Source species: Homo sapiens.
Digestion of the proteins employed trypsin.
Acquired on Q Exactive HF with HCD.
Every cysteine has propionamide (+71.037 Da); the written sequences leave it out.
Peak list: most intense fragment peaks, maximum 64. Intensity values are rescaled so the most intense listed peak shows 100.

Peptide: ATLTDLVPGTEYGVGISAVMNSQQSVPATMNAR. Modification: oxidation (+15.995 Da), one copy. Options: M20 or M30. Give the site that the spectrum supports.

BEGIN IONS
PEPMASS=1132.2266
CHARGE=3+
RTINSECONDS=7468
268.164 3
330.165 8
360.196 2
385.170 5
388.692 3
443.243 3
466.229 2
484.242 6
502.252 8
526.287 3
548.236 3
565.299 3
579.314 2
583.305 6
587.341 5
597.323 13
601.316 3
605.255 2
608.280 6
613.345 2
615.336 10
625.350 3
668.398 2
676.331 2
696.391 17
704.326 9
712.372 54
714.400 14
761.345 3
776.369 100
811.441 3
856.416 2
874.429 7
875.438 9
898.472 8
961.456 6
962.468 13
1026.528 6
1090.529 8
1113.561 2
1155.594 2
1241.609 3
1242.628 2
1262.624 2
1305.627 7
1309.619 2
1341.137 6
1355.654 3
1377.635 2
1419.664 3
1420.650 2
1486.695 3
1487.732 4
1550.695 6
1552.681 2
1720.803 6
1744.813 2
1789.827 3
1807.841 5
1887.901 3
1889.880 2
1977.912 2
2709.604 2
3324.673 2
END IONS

y7+ at 776.369, y8+ at 875.438 and y9+ at 962.468 can be matched with the modification on M30, but not with it on M20. So it is M30: ATLTDLVPGTEYGVGISAVMNSQQSVPATM[Oxidation]NAR.

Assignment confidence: near certain, 99%
Annotation:
360.196  y3+
608.280  y5+
776.369  y7+
388.692  y7++
875.438  y8+
962.468  y9+
1090.529  y10+
1305.627  y12+
1419.664  y13+
1550.695  y14+
1720.803  y16+
1807.841  y17+
1977.912  y19+
1341.137  y26++
502.252  b5+
615.336  b6+
714.400  b7+
811.441  b8+
712.372  y7-CH4SO+
898.472  y9-CH4SO+
1026.528  y10-CH4SO+
1355.654  y13-CH4SO+
1486.695  y14-CH4SO+
1789.827  y17-H2O+
268.164  b3-H2O+
484.242  b5-H2O+
597.323  b6-H2O+
696.391  b7-H2O+
587.341  a6+
330.165  int(LTD)
385.170  int(PGTE)
548.236  int(PGTEY)
605.255  int(PGTEYG)